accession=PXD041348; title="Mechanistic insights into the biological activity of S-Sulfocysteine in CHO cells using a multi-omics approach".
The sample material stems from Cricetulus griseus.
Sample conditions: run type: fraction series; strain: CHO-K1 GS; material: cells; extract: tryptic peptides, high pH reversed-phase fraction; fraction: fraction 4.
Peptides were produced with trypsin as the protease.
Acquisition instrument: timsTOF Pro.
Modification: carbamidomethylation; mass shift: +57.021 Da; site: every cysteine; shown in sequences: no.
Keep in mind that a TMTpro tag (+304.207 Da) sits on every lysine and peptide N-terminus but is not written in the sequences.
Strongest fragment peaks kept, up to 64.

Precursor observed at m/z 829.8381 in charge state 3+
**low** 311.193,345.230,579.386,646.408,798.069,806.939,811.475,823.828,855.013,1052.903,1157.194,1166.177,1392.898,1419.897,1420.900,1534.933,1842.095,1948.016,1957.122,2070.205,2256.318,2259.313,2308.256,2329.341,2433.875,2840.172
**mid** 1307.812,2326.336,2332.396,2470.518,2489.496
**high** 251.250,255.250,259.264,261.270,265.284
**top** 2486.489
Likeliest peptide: IIDKTQLNSSSLQK
Conf.: 0.90
Runners-up: none close
Theoretical neutral mass: 2486.4890 Da
Cleavages seen: 8 of 13
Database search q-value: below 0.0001
Protein match: Serine/threonine-protein kinase MARK2 (Mark2, A0A9J7JLH7)
Residues the ladder does not order: K4-Q6, S11-L12, Q13-K14
Ion assignments: 579.39 (y2); 646.41 (b3); 823.83 (precursor-H2O+++); 855.01 (b10++); 1307.81 (b6); 1392.90 (a7); 1420.90 (b7); 1534.93 (b8); 1842.10 (y11); 1957.12 (y12); 2070.21 (y13)